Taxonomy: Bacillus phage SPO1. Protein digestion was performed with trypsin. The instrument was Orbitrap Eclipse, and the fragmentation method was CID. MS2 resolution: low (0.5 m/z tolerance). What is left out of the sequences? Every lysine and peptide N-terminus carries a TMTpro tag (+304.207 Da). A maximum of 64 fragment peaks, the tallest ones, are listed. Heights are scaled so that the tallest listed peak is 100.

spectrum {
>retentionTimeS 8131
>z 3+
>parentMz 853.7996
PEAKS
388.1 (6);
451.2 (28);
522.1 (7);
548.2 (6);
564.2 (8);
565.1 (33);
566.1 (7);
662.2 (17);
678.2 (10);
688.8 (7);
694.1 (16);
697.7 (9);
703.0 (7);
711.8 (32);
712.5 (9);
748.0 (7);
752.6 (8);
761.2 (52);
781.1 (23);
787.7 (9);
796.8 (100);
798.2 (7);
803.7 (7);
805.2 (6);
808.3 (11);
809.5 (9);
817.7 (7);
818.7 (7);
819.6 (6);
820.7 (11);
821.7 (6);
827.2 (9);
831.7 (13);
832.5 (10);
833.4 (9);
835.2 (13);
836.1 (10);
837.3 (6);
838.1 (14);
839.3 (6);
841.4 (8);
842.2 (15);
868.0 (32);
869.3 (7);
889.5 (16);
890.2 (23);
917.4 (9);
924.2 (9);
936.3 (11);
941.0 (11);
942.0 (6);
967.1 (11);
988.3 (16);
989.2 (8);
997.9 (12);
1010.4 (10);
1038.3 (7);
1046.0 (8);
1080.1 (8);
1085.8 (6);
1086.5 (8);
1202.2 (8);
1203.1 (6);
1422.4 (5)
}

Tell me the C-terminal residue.
Lysine, written K.

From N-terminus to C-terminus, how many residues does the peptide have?
Number of residues: 18.

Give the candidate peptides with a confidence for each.
YINIQDTNGVVAVSSENK
Estimated confidence: 99%

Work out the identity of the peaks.
- y1, 451.2
- y2-17, 548.2
- y2, 565.1
- y2 isotope, 566.1
- b9^2+, 662.2
- b3-17, 678.2
- y3, 694.1
- b10^2+, 711.8
- b11^2+, 761.2
- y4, 781.1
- b12-18^2+, 787.7
- b12^2+, 796.8
- b4, 808.3
- y5, 868.0
- b14^2+, 890.2
- b5, 936.3
- y6, 967.1
- b16^2+, 997.9
- y7, 1038.3
- b10, 1422.4